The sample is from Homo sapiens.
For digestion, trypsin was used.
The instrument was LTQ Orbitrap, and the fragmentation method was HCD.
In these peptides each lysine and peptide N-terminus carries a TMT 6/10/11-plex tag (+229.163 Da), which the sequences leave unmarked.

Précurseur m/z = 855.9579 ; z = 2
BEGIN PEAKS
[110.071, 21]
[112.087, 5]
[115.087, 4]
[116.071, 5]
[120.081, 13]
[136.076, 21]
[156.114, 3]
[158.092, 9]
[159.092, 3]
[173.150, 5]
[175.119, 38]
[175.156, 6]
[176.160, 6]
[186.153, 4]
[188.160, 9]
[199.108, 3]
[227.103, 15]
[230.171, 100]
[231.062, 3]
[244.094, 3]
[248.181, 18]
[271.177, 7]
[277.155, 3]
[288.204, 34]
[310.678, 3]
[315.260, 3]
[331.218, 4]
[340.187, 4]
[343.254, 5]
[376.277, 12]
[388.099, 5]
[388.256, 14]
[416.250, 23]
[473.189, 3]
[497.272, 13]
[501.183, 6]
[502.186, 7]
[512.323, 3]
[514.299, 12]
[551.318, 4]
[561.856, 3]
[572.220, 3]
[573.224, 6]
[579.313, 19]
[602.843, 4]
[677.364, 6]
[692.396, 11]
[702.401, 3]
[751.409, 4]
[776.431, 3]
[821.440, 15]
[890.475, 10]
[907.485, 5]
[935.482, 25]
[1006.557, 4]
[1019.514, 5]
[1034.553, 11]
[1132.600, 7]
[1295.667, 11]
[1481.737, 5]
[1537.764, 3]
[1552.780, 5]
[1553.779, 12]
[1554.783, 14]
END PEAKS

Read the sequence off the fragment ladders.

The precursor sits at m/z 855.9579 with charge 2+, so the neutral mass is 1709.901 Da.

y ions in order from the C-terminus, measured from water plus a proton (19.018):
y1 175.119: +156.101 = R
y2 288.204: +113.085 = L/I
y4 514.299: +226.095 = a mass that would fit E + P
y5 677.364: +163.065 = Y
y6 776.431: +99.067 = V
y7 890.475: +114.044 = N
y8 1019.514: +129.039 = E
y9 1132.600: +113.086 = L/I
y10 1295.667: +163.067 = Y
Gap from the last y ion to MH+: 415.24 = W with the terminal +229.16

With a proton (1.007) as the starting point, the b ladder from the N-terminus reads:
b1 416.250: +415.243 = W with the terminal +229.16
b2 579.313: +163.063 = Y
b3 692.396: +113.083 = L/I
b4 821.440: +129.044 = E
b5 935.482: +114.042 = N
b6 1034.553: +99.071 = V

Sequence with mass gaps: WYLENVY(226.095 Da)LR. Any L could be I.

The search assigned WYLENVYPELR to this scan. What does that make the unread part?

226.095: PE, 226.095 by calculation
Whole peptide: calculated 1709.898 Da, measured 1709.901.

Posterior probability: 99%
Fragment matches: 230.171: cleaved tag | 175.119: y1 | 288.204: y2 | 935.482: b5 | 416.250: b1 | 136.076: immonium Y | 579.313: b2 | 821.440: b4 | 227.103: internal PE | 388.256: a1 | 497.272: y4-17 | 514.299: y4 | 692.396: b3 | 1295.667: y10 | 1034.553: b6 | 890.475: y7 | 158.092: y1-17 | 271.177: y2-17 | 1132.600: y9 | 677.364: y5 | 907.485: a5 | 112.087: immonium R-17 | 1019.514: y8 | 551.318: a2 | 340.187: internal PEL | 1006.557: a6 | 159.092: immonium W | 199.108: internal PE-28 | 277.155: internal YL | 244.094: internal EN | 776.431: y6